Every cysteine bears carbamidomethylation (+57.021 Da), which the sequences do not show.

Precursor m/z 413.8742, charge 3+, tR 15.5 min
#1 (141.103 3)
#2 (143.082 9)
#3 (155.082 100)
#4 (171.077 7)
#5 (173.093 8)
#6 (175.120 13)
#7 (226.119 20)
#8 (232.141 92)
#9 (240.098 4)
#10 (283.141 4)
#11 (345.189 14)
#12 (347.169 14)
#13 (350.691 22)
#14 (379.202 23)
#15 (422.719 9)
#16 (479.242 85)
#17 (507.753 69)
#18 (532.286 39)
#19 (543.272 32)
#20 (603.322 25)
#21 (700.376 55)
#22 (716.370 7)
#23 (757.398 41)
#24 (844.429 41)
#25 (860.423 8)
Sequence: GPAGP(ox)SGPAGKDGR
Estimated probability: 90%
Molecular formula: C50H82N18O19 | Calculated monoisotopic mass: 1238.6004 Da | Precursor error: +0.3 ppm | Explained intensity: 94% | Bonds covered: 11 of 13 | Protein: Collagen alpha-2(I) chain (COL1A2, P08123) | Position in protein: 1054-1067 | Protein's organism: Homo sapiens | Observed mass: 1238.601 Da | Stretches of unproven order: G1-P2, G10-K11
Annotation: {"b2": 155.082, "y2": 232.141, "y10++": 479.242, "y11++": 507.753, "y7": 700.376, "y8": 757.398, "y9": 844.429, "y5": 532.286, "y12++": 543.272, "y6": 603.322, "y8++": 379.202, "y7++": 350.691, "b3": 226.119, "y3": 347.169, "y1": 175.120, "y9++": 422.719, "internal GP(ox)-CO": 143.082, "internal GP(ox)": 171.077, "b4": 283.141}

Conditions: The material is from Homo sapiens. Recorded for this sample: material: dental calculus (ancient). The protease here was trypsin. Instrument: Q Exactive HF.